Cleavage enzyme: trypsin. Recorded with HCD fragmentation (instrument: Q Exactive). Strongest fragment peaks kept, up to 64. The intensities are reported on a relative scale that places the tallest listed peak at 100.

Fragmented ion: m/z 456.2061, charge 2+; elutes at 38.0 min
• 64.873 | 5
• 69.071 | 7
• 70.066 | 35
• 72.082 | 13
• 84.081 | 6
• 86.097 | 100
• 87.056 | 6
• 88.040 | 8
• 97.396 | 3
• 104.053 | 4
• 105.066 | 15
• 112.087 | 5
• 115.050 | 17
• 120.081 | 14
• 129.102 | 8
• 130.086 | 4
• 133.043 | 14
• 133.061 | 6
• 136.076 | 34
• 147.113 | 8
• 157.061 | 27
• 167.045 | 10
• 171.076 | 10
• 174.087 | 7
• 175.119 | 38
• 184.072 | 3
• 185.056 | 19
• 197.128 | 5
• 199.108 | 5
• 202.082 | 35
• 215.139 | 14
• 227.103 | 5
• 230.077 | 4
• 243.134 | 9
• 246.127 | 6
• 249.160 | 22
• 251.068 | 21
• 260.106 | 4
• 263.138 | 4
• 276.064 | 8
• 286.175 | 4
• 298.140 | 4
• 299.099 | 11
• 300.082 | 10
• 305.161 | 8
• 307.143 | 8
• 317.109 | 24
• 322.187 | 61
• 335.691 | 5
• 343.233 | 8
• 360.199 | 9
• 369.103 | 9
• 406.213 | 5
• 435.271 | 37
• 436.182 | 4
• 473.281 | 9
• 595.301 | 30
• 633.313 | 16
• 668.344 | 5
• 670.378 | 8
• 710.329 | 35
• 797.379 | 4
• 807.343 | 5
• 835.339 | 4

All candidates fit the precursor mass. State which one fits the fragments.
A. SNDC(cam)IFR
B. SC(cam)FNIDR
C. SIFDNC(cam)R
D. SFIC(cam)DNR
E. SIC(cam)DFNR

SNDC(cam)IFR (A). Matched b and y fragment ions: 7 for A, 1 for B, 1 for C, 1 for D and 1 for E.

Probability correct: 0.95
Ion assignments:
- imm. L/I, 86.097
- imm. N, 87.056
- imm. D, 88.040
- imm. R-NH3, 112.087
- imm. F, 120.081
- imm. C(cam), 133.043
- a2, 174.087
- y1, 175.119
- b2-H2O, 184.072
- b2-NH3, 185.056
- b2, 202.082
- int. ND, 230.077
- int. DC(cam), 276.064
- b3-H2O, 299.099
- b3-NH3, 300.082
- y2-NH3, 305.161
- b3, 317.109
- y2, 322.187
- y3, 435.271
- y4, 595.301
- y5, 710.329
- y6-NH3, 807.343